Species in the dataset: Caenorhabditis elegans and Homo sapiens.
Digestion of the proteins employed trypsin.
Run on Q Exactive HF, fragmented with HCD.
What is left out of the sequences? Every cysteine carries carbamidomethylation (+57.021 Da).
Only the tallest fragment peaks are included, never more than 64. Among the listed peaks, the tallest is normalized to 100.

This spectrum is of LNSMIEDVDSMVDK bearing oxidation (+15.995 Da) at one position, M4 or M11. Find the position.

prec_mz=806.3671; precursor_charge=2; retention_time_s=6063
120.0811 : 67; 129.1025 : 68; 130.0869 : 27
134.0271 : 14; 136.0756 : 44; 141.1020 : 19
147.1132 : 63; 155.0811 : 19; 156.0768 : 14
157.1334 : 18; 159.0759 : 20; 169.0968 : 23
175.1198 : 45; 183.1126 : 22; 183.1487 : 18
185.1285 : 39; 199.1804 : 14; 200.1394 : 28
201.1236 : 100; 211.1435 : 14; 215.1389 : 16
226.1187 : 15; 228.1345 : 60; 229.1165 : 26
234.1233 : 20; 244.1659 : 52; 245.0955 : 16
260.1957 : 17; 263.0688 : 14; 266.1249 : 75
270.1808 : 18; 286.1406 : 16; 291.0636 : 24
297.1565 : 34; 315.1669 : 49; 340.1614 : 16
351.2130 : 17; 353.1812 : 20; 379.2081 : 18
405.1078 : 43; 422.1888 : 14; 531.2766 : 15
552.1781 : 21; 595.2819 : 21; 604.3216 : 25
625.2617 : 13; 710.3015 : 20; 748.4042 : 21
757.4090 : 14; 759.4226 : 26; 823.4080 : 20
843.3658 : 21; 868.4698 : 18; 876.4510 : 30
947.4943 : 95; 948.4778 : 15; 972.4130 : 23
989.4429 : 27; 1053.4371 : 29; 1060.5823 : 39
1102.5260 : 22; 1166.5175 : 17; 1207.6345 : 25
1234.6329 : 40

The modification is located at M11, i.e. LNSMIEDVDSM[+15.9949]VDK. The ions y(5) at 595.2819, y(6) at 710.3015 and y(9) at 1053.4371 fit M11 and not M4.

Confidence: 99%
Peaks accounted for: 129.1025: y(1)-H2O; 147.1132: y(1); 228.1345: b(2); 315.1669: b(3); 297.1565: b(3)-H2O; 1053.4371: y(9); 200.1394: a(2); 130.0869: y(1)-NH3; 989.4429: y(9)-CH4SO; 1102.5260: y(10)-CH4SO; 595.2819: y(5); 710.3015: y(6); 1166.5175: y(10); 531.2766: y(5)-CH4SO